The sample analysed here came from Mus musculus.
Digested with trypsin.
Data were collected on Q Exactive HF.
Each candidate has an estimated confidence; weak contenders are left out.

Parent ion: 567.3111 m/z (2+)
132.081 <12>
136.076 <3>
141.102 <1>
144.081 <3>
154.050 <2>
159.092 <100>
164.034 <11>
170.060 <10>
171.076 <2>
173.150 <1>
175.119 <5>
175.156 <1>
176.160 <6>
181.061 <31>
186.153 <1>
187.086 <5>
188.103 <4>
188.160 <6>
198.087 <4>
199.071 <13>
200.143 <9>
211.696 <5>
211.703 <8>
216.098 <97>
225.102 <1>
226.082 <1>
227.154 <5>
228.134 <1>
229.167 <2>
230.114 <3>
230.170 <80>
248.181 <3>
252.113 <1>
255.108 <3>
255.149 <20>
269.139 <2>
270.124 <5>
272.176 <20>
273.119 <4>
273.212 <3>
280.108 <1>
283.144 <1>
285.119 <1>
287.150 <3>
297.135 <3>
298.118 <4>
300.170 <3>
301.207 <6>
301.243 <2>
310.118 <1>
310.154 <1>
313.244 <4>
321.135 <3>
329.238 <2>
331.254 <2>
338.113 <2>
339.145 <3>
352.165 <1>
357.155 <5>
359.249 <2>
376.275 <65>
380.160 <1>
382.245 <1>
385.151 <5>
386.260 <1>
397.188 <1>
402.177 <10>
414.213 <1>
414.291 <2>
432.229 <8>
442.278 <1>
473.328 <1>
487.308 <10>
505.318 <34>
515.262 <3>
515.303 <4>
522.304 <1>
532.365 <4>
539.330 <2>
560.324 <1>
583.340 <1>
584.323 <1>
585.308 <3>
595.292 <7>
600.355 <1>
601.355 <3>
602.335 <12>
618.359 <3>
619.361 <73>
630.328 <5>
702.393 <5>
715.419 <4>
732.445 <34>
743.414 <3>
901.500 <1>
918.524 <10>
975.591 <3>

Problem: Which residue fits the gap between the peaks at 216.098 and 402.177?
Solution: The gap comes to 186.079. The residue that fits is tryptophan (W), residue mass 186.079.

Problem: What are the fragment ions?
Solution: y1 at 376.275, y2 at 505.318, y3 at 619.361, y4 at 732.445, y5 at 918.524, b2 at 216.098, b3 at 402.177, b4 at 515.262, y1-NH3 at 359.249, y2-H2O at 487.308, y3-H2O at 601.355, y3-NH3 at 602.335, y4-NH3 at 715.419, y5-NH3 at 901.500, b2-H2O at 198.087, b2-NH3 at 199.071, b3-NH3 at 385.151, a2 at 188.103, internal LN at 228.134, internal WL-CO at 272.176, internal WL at 300.170, internal WLN at 414.213, imm. W at 159.092, intact tag at 230.170

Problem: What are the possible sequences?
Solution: SQWLNEK[+229.1629] 0.98

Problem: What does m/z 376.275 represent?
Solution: The ion y1 gives the peak at m/z 376.275; it corresponds to the last residue (K), charge 1+.

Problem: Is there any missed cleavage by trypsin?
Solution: There are none.